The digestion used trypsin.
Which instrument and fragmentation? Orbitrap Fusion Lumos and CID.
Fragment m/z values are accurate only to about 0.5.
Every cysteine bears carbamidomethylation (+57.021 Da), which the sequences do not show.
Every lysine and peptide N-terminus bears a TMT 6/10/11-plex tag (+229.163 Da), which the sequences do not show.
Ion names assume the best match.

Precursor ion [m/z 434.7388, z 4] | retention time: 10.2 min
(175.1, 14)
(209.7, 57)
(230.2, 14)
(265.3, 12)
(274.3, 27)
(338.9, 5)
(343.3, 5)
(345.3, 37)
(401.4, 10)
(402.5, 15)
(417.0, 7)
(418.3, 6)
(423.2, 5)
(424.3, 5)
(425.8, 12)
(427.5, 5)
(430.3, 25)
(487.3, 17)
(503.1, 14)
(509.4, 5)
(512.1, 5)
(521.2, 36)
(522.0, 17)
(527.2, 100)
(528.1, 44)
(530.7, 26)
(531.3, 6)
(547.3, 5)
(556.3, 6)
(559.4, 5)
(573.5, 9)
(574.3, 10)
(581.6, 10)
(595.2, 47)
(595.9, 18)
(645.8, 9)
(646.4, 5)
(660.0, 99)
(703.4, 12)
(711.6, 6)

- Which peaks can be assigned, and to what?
  * 175.1 = y1
* 418.3 = y3
* 209.7 = y3^2+
* 547.3 = y4
* 274.3 = y4^2+
* 338.9 = y5^2+
* 345.3 = y6^3+
* 430.3 = b2
* 487.3 = b3
* 574.3 = b4
* 530.7 = b6^2+
* 595.2 = b7^2+
* 660.0 = b8^2+
* 521.2 = b10^3+
* 556.3 = b4-H2O
* 343.3 = b5-H2O^2+
* 703.4 = b5 or b9^2+

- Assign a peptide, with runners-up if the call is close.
  AEGSEKEESRR, probability 0.99

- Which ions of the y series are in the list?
  y1, y3, y4, y5 and y6.